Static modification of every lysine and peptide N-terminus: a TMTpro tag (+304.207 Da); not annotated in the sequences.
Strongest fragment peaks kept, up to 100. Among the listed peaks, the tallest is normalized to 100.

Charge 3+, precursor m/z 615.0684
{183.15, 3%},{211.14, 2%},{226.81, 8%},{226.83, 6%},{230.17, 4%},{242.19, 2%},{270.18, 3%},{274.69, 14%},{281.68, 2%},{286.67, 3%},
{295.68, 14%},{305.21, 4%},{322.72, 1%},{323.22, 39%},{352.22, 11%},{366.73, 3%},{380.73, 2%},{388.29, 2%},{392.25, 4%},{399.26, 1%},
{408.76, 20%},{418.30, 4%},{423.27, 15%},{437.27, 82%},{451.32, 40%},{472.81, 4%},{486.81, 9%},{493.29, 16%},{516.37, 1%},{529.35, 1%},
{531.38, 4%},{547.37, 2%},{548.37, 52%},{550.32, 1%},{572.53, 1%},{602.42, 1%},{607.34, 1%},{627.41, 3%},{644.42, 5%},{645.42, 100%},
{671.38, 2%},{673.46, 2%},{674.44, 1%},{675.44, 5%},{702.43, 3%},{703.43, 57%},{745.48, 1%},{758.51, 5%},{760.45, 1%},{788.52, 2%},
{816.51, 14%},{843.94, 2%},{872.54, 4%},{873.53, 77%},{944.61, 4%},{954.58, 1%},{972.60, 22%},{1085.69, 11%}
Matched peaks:
- 183.15: internal PI-CO
- 211.14: internal PI
- 270.18: internal IGV
- 274.69: y2²⁺
- 305.21: tag ion
- 323.22: y3²⁺
- 392.25: b1
- 451.32: y1
- 493.29: b2
- 548.37: y2
- 627.41: y3-H2O
- 645.42: y3
- 675.44: a4
- 703.43: b4
- 758.51: y4
- 788.52: a5
- 816.51: b5
- 873.53: b6
- 944.61: a7
- 972.60: b7
- 1085.69: b8
Sequence: STPIIGVLIPPK (prob. 99%)
Mods: only the fixed ones; Theoretical neutral mass: 1842.1840 Da; Precursor error: -0.3 ppm; Matched intensity: 67%; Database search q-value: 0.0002; Protein: Uncharacterized protein (Bd3355, Q6MI24); Position in protein: 514-525; Species: Bdellovibrio bacteriovorus

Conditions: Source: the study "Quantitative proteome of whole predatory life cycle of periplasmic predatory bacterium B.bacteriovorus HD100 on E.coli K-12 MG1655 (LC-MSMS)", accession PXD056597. Sample organism: Bdellovibrio bacteriovorus HD100. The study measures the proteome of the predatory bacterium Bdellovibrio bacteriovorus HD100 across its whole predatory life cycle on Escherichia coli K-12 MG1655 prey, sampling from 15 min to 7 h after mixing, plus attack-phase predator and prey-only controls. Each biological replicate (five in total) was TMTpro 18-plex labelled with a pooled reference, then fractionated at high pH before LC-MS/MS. Recorded for this sample: strain: HD100 and K-12 MG1655; material: cell pellet; genotype: wild type; medium: Ca/HEPES buffer. The digest was prepared with trypsin. The measurements were made on Orbitrap Fusion Lumos.